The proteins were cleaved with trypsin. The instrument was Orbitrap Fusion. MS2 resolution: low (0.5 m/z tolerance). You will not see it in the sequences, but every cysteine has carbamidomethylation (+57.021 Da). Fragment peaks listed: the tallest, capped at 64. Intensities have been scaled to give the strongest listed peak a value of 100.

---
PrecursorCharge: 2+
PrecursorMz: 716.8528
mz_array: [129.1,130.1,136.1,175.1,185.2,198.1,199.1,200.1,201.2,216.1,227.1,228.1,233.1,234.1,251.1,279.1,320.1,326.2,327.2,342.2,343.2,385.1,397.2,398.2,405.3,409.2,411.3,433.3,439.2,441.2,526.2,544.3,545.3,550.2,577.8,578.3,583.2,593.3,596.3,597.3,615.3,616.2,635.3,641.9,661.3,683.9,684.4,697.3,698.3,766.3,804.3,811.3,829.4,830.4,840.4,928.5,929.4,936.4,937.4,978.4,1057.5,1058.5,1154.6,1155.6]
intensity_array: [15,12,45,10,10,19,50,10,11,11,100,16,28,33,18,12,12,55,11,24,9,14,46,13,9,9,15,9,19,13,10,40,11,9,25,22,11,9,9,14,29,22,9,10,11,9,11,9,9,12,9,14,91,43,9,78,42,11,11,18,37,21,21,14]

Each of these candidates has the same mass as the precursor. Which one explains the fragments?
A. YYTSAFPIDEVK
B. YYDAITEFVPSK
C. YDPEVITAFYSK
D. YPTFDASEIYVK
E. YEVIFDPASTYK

C
Matches (b and y ions) = 4 for A, 4 for B, 11 for C, 3 for D and 3 for E.

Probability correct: 0.99
Assignments:
234.1 y2 +SK
397.2 y3 +Y
544.3 y4 +F
615.3 y5 +A
829.4 y7 +IT
928.5 y8 +V
1057.5 y9 +E
1154.6 y10 +P
577.8 y10++
635.3 y11++ +D
279.1 b2 +YD
129.1 y1-H2O
216.1 y2-H2O
698.3 y6-H2O
251.1 a2
398.2 y3 13C
545.3 y4 13C
830.4 y7 13C
929.4 y8 13C
1058.5 y9 13C
1155.6 y10 13C